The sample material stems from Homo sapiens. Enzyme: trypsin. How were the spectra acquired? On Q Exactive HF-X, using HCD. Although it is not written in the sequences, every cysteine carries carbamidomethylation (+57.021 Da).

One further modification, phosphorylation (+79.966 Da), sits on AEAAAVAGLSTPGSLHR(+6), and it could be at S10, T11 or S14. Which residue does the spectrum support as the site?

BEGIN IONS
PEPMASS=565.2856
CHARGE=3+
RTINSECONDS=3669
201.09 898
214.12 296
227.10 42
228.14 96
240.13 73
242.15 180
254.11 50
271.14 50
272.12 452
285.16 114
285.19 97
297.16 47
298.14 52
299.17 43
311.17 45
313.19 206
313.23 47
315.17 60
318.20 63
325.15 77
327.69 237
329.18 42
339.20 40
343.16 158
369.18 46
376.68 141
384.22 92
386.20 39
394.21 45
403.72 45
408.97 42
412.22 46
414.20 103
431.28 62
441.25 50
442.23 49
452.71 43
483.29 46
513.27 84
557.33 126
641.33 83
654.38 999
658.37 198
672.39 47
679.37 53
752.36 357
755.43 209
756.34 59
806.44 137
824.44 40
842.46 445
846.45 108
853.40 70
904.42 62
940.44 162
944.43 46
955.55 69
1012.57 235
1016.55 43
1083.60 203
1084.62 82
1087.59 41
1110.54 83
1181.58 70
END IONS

Supporting ion data: y6^2 at 376.68 and y6 at 752.36. Fit: S14, not T11. It is S14, and not S10, that fits y6^2 at 376.68, y6 at 752.36 and y7 at 853.40. S14 is the modified position, so the peptide reads AEAAAVAGLSTPGS(ph)LHR(+6).

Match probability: 99%
Interpreted peaks: y2 at 318.20, y3 at 431.28, y6 at 752.36, y6^2 at 376.68, y7 at 853.40, y8 at 940.44, y10 at 1110.54, y11 at 1181.58, b2 at 201.09, b3 at 272.12, b4 at 343.16, b5 at 414.20, b6 at 513.27, b8 at 641.33, y5-98 at 557.33, y6-98 at 654.38, y6-98^2 at 327.69, y7-98 at 755.43, y8-98 at 842.46, y9-98 at 955.55, y10-98 at 1012.57, y11-98 at 1083.60, b3-18 at 254.11, b4-18 at 325.15, a4 at 315.17, a5 at 386.20, internal AAA at 214.12, internal VAG at 228.14, internal AAV at 242.15, internal AVAG at 299.17, internal AAAV at 313.19, internal AGLS at 329.18